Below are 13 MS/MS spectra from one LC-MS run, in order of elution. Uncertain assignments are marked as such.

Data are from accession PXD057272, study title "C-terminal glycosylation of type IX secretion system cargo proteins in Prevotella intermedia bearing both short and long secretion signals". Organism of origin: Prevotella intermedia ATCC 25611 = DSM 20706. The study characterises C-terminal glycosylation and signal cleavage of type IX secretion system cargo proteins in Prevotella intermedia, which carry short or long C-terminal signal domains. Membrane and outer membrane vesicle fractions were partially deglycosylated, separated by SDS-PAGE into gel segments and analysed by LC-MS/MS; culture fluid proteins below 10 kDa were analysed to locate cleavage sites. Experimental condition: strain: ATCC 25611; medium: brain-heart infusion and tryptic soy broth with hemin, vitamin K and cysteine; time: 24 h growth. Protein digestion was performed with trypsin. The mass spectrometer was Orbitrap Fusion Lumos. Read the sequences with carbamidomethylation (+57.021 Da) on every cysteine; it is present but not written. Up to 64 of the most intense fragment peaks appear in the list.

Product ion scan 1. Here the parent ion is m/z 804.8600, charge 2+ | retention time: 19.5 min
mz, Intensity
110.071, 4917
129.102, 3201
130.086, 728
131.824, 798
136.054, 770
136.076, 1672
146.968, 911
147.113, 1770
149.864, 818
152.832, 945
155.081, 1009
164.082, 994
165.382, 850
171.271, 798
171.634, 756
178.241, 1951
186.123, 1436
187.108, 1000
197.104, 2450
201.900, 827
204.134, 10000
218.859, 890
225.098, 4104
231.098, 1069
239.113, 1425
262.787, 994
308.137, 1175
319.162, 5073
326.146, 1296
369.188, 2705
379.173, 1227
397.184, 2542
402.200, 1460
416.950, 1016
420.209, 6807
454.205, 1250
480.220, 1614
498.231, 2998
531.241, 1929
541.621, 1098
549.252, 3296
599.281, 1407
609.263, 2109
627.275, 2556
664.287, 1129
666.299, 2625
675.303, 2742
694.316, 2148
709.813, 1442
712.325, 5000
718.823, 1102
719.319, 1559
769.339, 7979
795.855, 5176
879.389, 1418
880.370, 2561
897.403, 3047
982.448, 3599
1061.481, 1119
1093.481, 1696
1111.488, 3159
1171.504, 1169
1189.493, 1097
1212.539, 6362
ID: ATAHAEMQGYETDGK [very likely, 90%]
Calculated monoisotopic mass: 1607.6886 Da
Cleavages seen: 6 of 14
From protein: PorT family protein (CUC04_04365, A0A2G9IFZ3)
Taxon: Prevotella intermedia
Residues the ladder does not order: A1-Q8, G9-Y10
Fragment assignments: 110.07 (imm(H)), 129.10 (y1-H2O), 130.09 (y1-NH3), 136.08 (imm(Y)), 147.11 (y1), 155.08 (b2-H2O), 186.12 (y2-H2O), 187.11 (y2-NH3), 204.13 (y2), 231.10 (int. ET), 319.16 (y3), 402.20 (y4-H2O), 420.21 (y4), 531.24 (y5-H2O), 549.25 (y5), 709.81 (y13-H2O++), 769.34 (y7), 795.86 (p-H2O++), 879.39 (b9-H2O), 880.37 (b9-NH3), 1189.49 (b11)

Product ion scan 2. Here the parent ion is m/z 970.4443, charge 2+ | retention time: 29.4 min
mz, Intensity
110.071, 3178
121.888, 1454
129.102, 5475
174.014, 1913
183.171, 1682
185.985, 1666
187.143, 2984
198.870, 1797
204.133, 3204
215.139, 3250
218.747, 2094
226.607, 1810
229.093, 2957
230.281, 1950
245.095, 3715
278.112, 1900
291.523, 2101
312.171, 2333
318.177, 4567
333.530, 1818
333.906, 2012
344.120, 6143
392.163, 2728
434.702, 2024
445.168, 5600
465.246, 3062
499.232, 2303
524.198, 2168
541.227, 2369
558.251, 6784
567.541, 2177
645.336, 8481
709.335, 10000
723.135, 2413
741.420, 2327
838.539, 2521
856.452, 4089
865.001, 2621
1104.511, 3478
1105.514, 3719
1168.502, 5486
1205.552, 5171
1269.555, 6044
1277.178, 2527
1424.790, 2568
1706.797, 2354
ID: LTNNDITGGNSGSPM(ox)FNGK [likely, 80%]; alternatively LTNNDITGGNSGSP(ox)MFNGK [long shot, 10%]
The fragments leave the site open.
Fragment assignments (top candidate): 129.10 (y1-H2O), 187.14 (a2), 204.13 (y2), 215.14 (b2), 229.09 (int. GGN), 318.18 (y3), 344.12 (int. NND), 392.16 (int. PM(ox)F), 445.17 (int. TNND), 465.25 (y4), 541.23 (b5-NH3), 558.25 (b5), 645.34 (y6-CH4SO), 709.34 (y6), 1104.51 (y12-CH4SO), 1105.51 (y12-CH4SO M+1), 1168.50 (y12), 1205.55 (y13-CH4SO), 1269.56 (y13)

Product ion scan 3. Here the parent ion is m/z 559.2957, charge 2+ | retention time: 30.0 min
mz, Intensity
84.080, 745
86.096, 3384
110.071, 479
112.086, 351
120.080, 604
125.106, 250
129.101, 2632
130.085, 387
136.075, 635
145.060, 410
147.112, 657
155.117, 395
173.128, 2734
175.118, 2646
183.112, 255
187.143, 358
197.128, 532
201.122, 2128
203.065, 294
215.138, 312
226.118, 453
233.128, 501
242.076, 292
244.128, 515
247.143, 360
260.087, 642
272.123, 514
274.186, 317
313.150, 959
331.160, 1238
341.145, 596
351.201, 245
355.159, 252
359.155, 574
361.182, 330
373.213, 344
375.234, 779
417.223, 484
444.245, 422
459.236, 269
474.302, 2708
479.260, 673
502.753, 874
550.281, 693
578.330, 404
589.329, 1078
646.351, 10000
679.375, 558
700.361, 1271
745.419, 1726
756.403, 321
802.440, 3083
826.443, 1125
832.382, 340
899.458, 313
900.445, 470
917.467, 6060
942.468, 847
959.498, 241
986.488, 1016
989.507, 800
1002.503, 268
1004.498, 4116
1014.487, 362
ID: LSN(deam)GVGDVTVR [near certain, 99%]
Calculated monoisotopic mass: 1116.5775 Da
Cleavages seen: 10 of 10
Residues the ladder does not order: none
Fragment assignments: 86.10 (imm(L/I)), 112.09 (imm(R-NH3)), 173.13 (a2), 175.12 (y1), 183.11 (b2-H2O), 201.12 (b2), 203.07 (int. SN(deam)), 242.08 (int. SN(deam)G-H2O), 260.09 (int. SN(deam)G), 272.12 (int. N(deam)GV), 274.19 (y2), 355.16 (b4-H2O), 359.16 (int. SN(deam)GV), 373.21 (y7++), 375.23 (y3), 459.24 (y9++), 474.30 (y4), 502.75 (y10++), 589.33 (y5), 646.35 (y6), 745.42 (y7), 802.44 (y8), 899.46 (y9-H2O), 900.45 (y9-NH3), 917.47 (y9), 986.49 (y10-H2O), 1004.50 (y10)

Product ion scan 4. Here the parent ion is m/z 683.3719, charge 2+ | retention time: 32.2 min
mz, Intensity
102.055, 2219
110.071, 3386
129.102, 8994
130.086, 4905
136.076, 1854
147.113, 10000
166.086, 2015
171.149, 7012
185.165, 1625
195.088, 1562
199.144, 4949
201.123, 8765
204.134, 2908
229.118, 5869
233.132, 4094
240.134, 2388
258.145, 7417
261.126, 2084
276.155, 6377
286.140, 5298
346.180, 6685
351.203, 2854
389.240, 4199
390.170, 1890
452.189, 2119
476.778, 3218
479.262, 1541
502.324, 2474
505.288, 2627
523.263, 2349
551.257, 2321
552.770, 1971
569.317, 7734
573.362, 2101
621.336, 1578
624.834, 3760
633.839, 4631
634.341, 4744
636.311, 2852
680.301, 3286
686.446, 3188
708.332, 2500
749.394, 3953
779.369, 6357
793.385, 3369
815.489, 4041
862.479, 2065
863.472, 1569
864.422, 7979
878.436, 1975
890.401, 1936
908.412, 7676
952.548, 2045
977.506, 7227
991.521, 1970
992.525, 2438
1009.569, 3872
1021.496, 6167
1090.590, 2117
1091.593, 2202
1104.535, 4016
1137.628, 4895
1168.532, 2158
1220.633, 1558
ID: VEGAGHELALLEK [near certain, 99%]
Calculated monoisotopic mass: 1364.7300 Da
Cleavages seen: 12 of 12
Residues the ladder does not order: none
Fragment assignments: 102.06 (imm(E)), 110.07 (imm(H)), 129.10 (y1-H2O), 130.09 (y1-NH3), 147.11 (y1), 195.09 (int. GH), 201.12 (a2), 229.12 (b2), 258.15 (a3), 276.16 (y2), 286.14 (b3), 389.24 (y3), 476.78 (y8++), 502.32 (y4), 505.29 (y9++), 523.26 (a6), 551.26 (b6), 569.32 (y11++), 573.36 (y5), 624.83 (y12-H2O++), 633.84 (y12++), 634.34 (y12++ M+1), 680.30 (b7), 686.45 (y6), 793.39 (b8), 815.49 (y7), 864.42 (b9), 952.55 (y8), 977.51 (b10), 1009.57 (y9), 1090.59 (b11), 1091.59 (b11 M+1), 1137.63 (y11)

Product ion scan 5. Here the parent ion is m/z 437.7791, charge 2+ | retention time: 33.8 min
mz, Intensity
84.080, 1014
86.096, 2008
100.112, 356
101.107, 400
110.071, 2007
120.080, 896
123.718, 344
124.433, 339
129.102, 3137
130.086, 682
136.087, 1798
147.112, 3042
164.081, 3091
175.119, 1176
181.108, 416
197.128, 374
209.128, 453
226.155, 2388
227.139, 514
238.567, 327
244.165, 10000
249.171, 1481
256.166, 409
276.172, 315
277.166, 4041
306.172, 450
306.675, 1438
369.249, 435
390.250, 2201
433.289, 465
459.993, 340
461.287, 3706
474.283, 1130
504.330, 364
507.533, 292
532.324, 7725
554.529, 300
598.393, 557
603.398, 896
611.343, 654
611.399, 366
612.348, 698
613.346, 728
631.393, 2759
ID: (+26)-HLLAAVPK [very likely, 90%]
Calculated monoisotopic mass: 873.5436 Da
Cleavages seen: 7 of 7
Residues the ladder does not order: none
Fragment assignments: 84.08 (imm(K-NH3)), 86.10 (imm(L/I)), 101.11 (imm(K)), 110.07 (imm(H)), 129.10 (y1-H2O), 130.09 (y1-NH3), 136.09 (a1), 147.11 (y1), 164.08 (b1), 197.13 (int. VP), 226.16 (y2-H2O), 227.14 (y2-NH3), 244.17 (y2), 249.17 (a2), 256.17 (int. LAA), 277.17 (b2), 369.25 (int. LLAA), 390.25 (b3), 433.29 (a4), 461.29 (b4), 504.33 (a5), 532.32 (b5), 598.39 (y6), 603.40 (a6), 631.39 (b6)

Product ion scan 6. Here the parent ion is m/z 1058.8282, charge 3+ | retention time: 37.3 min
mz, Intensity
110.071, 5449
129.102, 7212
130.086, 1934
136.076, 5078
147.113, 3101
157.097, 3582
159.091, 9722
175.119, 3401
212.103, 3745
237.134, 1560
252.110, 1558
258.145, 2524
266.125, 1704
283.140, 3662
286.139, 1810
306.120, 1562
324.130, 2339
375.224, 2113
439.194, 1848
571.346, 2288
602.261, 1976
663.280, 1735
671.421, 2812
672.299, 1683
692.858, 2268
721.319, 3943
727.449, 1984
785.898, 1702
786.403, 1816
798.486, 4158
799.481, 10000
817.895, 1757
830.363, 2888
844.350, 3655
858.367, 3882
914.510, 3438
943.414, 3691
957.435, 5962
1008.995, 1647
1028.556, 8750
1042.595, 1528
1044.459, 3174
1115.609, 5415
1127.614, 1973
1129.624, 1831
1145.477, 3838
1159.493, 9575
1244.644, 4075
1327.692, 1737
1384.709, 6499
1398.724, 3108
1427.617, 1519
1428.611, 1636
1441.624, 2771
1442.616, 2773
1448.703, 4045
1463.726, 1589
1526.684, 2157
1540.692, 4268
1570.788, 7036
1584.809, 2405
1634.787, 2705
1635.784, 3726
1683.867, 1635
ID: GVEE(me)EYHVSDPNAVWGM(ox)ESTEARPVVEK [toss-up, 40%]; alternatively GVEEE(me)YHVSDPNAVWGM(ox)ESTEARPVVEK [toss-up, 40%]; alternatively something else [long shot, 20%]
The fragments leave the site open.
Fragment assignments (top candidate): 110.07 (imm(H)), 129.10 (a2), 130.09 (y1-NH3), 136.08 (imm(Y)), 147.11 (y1), 157.10 (b2), 159.09 (imm(W)), 212.10 (int. PN), 237.13 (int. HV), 258.15 (a3), 283.14 (int. PNA), 286.14 (b3), 375.22 (y3), 439.19 (int. HVSD), 571.35 (y5), 721.32 (b13++), 727.45 (y6), 785.90 (y14-CH4SO++), 786.40 (y14-CH4SO++ M+1), 798.49 (y7), 817.90 (y14++), 830.36 (a7), 858.37 (b7), 957.44 (b8), 1044.46 (b9), 1115.61 (y10), 1159.49 (b10), 1244.64 (y11), 1327.69 (y12-CH4SO), 1384.71 (y13-CH4SO), 1441.62 (b13), 1442.62 (b13 M+1), 1448.70 (y13), 1540.69 (b14), 1570.79 (y14-CH4SO), 1634.79 (y14), 1635.78 (y14 M+1)

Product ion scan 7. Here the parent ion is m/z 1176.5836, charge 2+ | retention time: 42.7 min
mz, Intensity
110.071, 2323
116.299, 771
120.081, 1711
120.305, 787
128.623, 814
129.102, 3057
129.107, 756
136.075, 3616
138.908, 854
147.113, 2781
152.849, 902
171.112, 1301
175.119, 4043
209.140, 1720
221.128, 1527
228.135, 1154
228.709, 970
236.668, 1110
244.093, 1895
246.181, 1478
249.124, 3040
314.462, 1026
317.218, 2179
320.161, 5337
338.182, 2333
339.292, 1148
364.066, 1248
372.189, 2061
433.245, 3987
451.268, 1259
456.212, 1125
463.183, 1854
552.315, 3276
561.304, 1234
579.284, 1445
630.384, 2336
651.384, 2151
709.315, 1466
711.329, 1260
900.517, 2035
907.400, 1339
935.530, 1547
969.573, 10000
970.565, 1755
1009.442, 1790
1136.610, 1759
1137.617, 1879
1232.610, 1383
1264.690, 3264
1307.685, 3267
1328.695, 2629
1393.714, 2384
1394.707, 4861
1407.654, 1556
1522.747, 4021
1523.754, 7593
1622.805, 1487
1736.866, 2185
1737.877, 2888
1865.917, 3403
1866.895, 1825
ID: LSNGIENVESGN(deam)AENGIVTIYR picked at isotope +2 [toss-up, 55%]; alternatively LSNGIENVESGNAEN(deam)GIVTIYR picked at isotope +2 [long shot, 30%]; alternatively LSNGIEN(deam)VESGNAENGIVTIYR picked at isotope +2 [long shot, 5%]
Fragment assignments (top candidate): 136.08 (imm(Y)), 175.12 (y1), 244.09 (int. GN(deam)A), 338.18 (y2), 372.19 (b4), 451.27 (y3), 552.32 (y4), 651.38 (y5), 711.33 (b7-NH3), 935.53 (y8), 1232.61 (y11-H2O), 1394.71 (y13), 1523.75 (y14), 1622.81 (y15), 1736.87 (y16), 1737.88 (y16 M+1), 1865.92 (y17)

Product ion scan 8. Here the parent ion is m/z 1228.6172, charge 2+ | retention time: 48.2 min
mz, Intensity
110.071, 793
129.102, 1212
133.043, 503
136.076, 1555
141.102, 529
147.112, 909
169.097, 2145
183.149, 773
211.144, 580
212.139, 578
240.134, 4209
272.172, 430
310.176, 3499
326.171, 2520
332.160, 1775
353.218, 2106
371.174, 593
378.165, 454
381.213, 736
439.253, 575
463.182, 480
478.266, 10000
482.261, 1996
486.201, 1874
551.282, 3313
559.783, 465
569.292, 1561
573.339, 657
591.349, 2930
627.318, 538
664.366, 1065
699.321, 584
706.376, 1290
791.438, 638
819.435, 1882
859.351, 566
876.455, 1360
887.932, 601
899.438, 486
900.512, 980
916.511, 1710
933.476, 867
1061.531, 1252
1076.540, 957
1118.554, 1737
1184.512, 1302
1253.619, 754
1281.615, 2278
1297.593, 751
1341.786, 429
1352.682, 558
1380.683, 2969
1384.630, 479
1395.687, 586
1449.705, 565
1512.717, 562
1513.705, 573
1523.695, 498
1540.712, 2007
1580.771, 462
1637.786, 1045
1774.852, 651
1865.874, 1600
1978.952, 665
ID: (+26)-VNIESLHGGQGYVCPIDLPAYK [likely, 80%]; alternatively something else [long shot, 20%]
Fragment assignments: 110.07 (imm(H)), 129.10 (y1-H2O), 133.04 (imm(C(cam))), 136.08 (imm(Y)), 141.10 (int. PA-CO), 147.11 (y1), 169.10 (int. PA), 183.15 (int. PI-CO), 211.14 (int. PI), 212.14 (a2), 240.13 (b2), 310.18 (y2), 326.17 (int. PID), 332.16 (int. PAY), 353.22 (b3), 371.17 (int. CPI), 381.21 (y3), 439.25 (int. PIDL), 478.27 (y4), 482.26 (b4), 486.20 (int. CPID), 551.28 (b5-H2O), 559.78 (b11++), 569.29 (b5), 591.35 (y5), 664.37 (b6-H2O), 706.38 (y6), 791.44 (a7), 819.44 (b7), 876.46 (b8), 887.93 (y16++), 916.51 (y8), 933.48 (b9), 1061.53 (b10), 1076.54 (y9), 1118.55 (b11), 1253.62 (a12), 1281.62 (b12), 1380.68 (b13), 1395.69 (y12), 1512.72 (a14), 1523.70 (b14-NH3), 1540.71 (b14), 1580.77 (y14), 1637.79 (b15), 1774.85 (y16), 1865.87 (b17), 1978.95 (b18)

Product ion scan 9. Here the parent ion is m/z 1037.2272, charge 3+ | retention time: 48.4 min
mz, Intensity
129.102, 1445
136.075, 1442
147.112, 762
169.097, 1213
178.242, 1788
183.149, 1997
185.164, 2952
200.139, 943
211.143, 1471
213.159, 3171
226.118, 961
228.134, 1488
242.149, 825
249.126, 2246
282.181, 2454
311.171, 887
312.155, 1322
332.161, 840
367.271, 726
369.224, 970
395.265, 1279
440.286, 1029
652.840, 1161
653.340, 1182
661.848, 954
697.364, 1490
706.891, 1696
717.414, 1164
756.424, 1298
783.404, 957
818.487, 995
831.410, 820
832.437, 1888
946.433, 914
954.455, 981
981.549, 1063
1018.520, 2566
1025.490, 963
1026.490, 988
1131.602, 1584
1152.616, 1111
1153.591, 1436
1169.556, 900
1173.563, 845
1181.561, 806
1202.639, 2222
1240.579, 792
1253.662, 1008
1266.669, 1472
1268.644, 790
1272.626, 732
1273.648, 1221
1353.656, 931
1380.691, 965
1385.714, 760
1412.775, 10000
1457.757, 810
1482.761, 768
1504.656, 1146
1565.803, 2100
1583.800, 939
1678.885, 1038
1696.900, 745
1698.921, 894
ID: VIINIQHYGNTSAATIPLALWDEEAKLK picked at isotope +1 [near certain, 99%]
Calculated monoisotopic mass: 3107.6655 Da
Cleavages seen: 14 of 27
From protein: Beta-ketoacyl-[acyl-carrier-protein] synthase III (fabH, A0A2A6EH02)
Taxon: Prevotella intermedia
Residues the ladder does not order: V1-I2, I3-N4, I5-H7, G9-N10, S12-A14, T15-I16, P17-L18, E23-L27
Fragment assignments: 129.10 (y1-H2O), 136.08 (imm(Y)), 147.11 (y1), 183.15 (int. IP-CO), 185.16 (a2), 200.14 (int. AK), 211.14 (int. IP), 213.16 (b2), 228.13 (int. IN), 242.15 (int. IQ), 282.18 (int. PLA), 395.27 (int. IPLA), 440.29 (b4), 661.85 (b12-H2O++), 697.36 (b13-H2O++), 706.89 (y12++), 717.41 (y6), 783.40 (b15-H2O++), 818.49 (b7), 832.44 (y7), 981.55 (b8), 1018.52 (y8), 1131.60 (y9), 1152.62 (b10), 1202.64 (y10), 1253.66 (b11), 1412.78 (y12), 1482.76 (b14), 1565.80 (b15-H2O), 1678.89 (b16-H2O), 1696.90 (b16)

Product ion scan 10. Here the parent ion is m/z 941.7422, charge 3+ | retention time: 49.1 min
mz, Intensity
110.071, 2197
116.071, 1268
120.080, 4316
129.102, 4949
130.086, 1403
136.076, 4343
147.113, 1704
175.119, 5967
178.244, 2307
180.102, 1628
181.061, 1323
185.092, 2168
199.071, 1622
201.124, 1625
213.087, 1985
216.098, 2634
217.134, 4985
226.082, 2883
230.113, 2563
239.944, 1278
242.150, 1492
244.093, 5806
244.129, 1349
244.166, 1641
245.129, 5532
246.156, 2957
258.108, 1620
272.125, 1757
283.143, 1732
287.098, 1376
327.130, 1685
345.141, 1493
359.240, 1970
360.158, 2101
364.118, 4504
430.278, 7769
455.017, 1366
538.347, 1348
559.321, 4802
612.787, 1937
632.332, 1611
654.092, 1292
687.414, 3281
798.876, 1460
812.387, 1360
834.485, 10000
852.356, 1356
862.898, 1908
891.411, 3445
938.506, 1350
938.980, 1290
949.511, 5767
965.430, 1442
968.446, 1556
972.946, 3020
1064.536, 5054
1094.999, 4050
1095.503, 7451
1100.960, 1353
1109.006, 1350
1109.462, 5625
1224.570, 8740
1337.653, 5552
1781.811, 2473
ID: unidentified

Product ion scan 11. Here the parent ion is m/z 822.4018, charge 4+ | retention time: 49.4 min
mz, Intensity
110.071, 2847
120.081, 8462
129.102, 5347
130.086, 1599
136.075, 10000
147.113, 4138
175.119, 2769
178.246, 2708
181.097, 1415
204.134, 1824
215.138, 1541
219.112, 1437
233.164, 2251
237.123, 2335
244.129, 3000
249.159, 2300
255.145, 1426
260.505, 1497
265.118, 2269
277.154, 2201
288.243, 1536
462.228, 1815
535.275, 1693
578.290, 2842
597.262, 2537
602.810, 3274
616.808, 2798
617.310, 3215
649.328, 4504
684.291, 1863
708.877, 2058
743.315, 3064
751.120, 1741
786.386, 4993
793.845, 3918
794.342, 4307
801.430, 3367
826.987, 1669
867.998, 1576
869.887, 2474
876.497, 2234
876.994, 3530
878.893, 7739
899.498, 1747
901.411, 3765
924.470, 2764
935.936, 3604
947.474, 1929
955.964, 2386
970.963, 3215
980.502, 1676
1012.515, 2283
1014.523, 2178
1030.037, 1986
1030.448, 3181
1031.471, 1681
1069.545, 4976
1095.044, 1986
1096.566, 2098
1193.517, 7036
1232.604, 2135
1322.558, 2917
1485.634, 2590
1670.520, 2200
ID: FGVSLGHTVGNYLALGLTYEYEDHASTNTR picked at isotope +1 [near certain, 99%]
Calculated monoisotopic mass: 3284.5738 Da
Cleavages seen: 15 of 29
Residues the ladder does not order: F1-N11, G16-L17, S26-T29
Fragment assignments: 110.07 (imm(H)), 120.08 (imm(F)), 136.08 (imm(Y)), 175.12 (y1), 215.14 (int. LT), 237.12 (int. TY-CO), 244.13 (int. GVS), 249.16 (int. YL-CO), 265.12 (int. TY), 277.15 (int. YL), 535.28 (b11++), 578.29 (y5), 597.26 (y10++), 616.81 (b12++), 617.31 (b12++ M+1), 649.33 (y6), 708.88 (b14++), 743.32 (y12++), 786.39 (y7), 793.85 (y13++), 794.34 (y13++ M+1), 869.89 (y15-H2O++), 878.89 (y15++), 901.41 (y8), 970.96 (y17++), 1030.45 (y9), 1069.55 (b11), 1193.52 (y10), 1232.60 (b12), 1322.56 (y11), 1485.63 (y12)

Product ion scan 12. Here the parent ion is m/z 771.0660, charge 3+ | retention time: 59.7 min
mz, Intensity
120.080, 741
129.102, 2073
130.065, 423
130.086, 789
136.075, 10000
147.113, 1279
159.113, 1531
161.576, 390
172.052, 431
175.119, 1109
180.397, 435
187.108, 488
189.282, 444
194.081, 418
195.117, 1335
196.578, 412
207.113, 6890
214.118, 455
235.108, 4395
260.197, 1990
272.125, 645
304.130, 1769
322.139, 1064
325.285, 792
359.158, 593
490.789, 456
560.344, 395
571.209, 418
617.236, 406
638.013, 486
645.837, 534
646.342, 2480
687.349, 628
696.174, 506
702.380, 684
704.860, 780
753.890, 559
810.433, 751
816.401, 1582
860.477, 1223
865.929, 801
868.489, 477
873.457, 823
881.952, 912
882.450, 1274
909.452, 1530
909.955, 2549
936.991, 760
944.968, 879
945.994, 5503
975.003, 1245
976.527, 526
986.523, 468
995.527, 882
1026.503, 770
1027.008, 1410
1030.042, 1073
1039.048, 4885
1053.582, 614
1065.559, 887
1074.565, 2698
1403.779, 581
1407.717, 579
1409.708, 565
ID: YASVGDVIVVAVQNVIPSSDIK, carrying a calcium ion in place of two protons (+37.947 Da) at an undetermined site [toss-up, 40%]; alternatively something else [toss-up, 60%]
Fragment assignments: 129.10 (y1-H2O), 130.09 (y1-NH3), 136.08 (imm(Y)), 147.11 (y1), 159.11 (int. SV-CO), 187.11 (int. SV), 207.11 (a2), 214.12 (int. NV), 235.11 (b2), 260.20 (y2), 272.13 (int. VGD), 304.13 (b3-H2O), 322.14 (b3), 359.16 (int. SVGD), 753.89 (y14++), 810.43 (y15++), 936.99 (y18-H2O++), 945.99 (y18++), 986.52 (y19-H2O++), 995.53 (y19++), 1030.04 (y20-H2O++), 1039.05 (y20++), 1065.56 (y21-H2O++), 1074.57 (b11), 1407.72 (y13)

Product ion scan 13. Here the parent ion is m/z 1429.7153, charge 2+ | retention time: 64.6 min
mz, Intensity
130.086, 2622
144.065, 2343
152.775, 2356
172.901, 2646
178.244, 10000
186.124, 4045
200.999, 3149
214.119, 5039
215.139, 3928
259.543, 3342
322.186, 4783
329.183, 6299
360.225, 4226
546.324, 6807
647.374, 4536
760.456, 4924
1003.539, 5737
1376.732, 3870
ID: TLNVEGFQELSSLAAM(ox)FNELTSVNVK picked at isotope +1 [very likely, 85%]; alternatively something else [long shot, 15%]
Calculated monoisotopic mass: 2856.4215 Da
Cleavages seen: 7 of 25
Residues the ladder does not order: T1-L2, V4-F17, N18-E19, S22-V23, N24-K26
Fragment assignments: 130.09 (y1-NH3), 186.12 (int. NV-CO), 214.12 (int. NV), 215.14 (b2), 329.18 (b3), 360.23 (y3), 546.32 (y5), 647.37 (y6), 760.46 (y7), 1003.54 (y9)